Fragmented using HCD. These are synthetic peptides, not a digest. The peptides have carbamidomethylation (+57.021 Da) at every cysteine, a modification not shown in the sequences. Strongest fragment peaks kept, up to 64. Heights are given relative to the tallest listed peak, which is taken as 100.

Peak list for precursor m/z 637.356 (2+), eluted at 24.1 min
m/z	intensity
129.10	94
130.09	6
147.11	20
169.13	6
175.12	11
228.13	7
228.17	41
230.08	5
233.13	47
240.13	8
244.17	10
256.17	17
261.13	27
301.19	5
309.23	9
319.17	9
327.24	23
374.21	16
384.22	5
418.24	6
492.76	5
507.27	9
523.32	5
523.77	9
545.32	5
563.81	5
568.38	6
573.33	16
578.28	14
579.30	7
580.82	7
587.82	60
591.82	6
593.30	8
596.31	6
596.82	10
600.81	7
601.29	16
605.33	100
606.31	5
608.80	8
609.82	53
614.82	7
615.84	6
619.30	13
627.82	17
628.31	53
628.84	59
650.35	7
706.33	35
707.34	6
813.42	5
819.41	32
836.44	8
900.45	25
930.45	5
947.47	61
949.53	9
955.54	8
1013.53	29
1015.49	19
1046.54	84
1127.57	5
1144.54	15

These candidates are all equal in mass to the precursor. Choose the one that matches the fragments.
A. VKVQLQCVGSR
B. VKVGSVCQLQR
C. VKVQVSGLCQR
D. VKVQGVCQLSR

A = VKVQLQCVGSR. Match counts for b and y ions: 14 for A, 7 for B, 8 for C and 8 for D.

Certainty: 0.99
Annotated peaks: 175.12 (y(1)), 228.17 (b(2)), 309.23 (b(3)-H2O), 319.17 (y(3)), 327.24 (b(3)), 418.24 (y(4)), 523.77 (y(9)++), 568.38 (b(5)), 578.28 (y(5)), 579.30 (y(10)-NH3++), 587.82 (y(10)++), 628.84 (prec-NH3++), 706.33 (y(6)), 819.41 (y(7)), 930.45 (y(8)-NH3), 947.47 (y(8)), 955.54 (b(8)), 1046.54 (y(9))